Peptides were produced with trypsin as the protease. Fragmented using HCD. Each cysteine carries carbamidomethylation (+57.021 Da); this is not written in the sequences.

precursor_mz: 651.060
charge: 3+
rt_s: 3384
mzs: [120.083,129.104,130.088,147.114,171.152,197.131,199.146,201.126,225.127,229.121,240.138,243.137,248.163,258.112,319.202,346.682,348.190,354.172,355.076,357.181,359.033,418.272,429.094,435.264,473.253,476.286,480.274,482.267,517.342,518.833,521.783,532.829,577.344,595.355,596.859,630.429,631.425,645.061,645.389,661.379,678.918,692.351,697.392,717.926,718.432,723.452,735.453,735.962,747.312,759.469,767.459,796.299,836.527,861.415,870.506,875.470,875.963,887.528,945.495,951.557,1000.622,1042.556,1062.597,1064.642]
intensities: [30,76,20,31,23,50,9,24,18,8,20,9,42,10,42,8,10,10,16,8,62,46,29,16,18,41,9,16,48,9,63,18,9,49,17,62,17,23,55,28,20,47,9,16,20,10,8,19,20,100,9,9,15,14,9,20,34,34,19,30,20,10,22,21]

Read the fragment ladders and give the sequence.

The precursor, m/z 651.060 with charge state 3+, has neutral mass 1950.158 Da.

y series, read from the C-terminus, starting from water plus a proton (19.018):
y1 147.114: +128.096 = K
y2 248.163: +101.049 = T
y3 319.202: +71.039 = A
y4 418.272: +99.070 = V
y5 517.342: +99.070 = V
y6 630.429: +113.087 = L/I
y7 759.469: +129.040 = E
y8 887.528: +128.059 = Q
y9 1000.622: +113.094 = L/I
Step from the last y ion to MH+: 950.54 = residues left unassigned

For the b series, read from the N-terminus and start from a proton (1.007):
b ion 225.127: +224.120 = residues left unassigned
b ion 354.172: +129.045 = E
b ion 482.267: +128.095 = K
b ion 595.355: +113.088 = L/I
b ion 723.452: +128.097 = K
b ion 836.527: +113.075 = L/I
b ion 951.557: +115.030 = D
b ion 1064.642: +113.085 = L/I

So far the sequence reads <224.120>EKLKLDLQELVVATK, with masses in place of the unread parts. Each L may be isoleucine.

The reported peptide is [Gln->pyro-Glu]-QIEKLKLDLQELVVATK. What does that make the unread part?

224.120 Da is [Gln->pyro-Glu]-QI, whose residues add up to 224.116.
The whole peptide comes to 1950.140 Da, against 1950.158 measured.

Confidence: 99%
Matched peaks: 147.114 [y1]; 248.163 [y2]; 319.202 [y3]; 418.272 [y4]; 517.342 [y5]; 630.429 [y6]; 759.469 [y7]; 887.528 [y8]; 1000.622 [y9]; 678.918 [y12(2+)]; 735.453 [y13(2+)]; 225.127 [b2]; 354.172 [b3]; 482.267 [b4]; 595.355 [b5]; 723.452 [b6]; 836.527 [b7]; 951.557 [b8]; 476.286 [b8(2+)]; 1064.642 [b9]; 532.829 [b9(2+)]; 596.859 [b10(2+)]; 661.379 [b11(2+)]; 717.926 [b12(2+)]; 767.459 [b13(2+)]; 129.104 [y1-H2O]; 130.088 [y1-NH3]; 201.126 [y4-NH3(2+)]; 870.506 [y8-NH3]; 435.264 [y8-H2O(2+)]; 577.344 [b5-H2O]; 197.131 [a2]; 645.061 [prec-H2O(3+)]; 645.389 [prec-NH3(3+)]; 171.152 [int VV-CO]; 199.146 [int VV]; 229.121 [int LD]; 243.137 [int IE]; 258.112 [int QE]; 357.181 [int DLQ]; 718.432 [b12(2+)+i]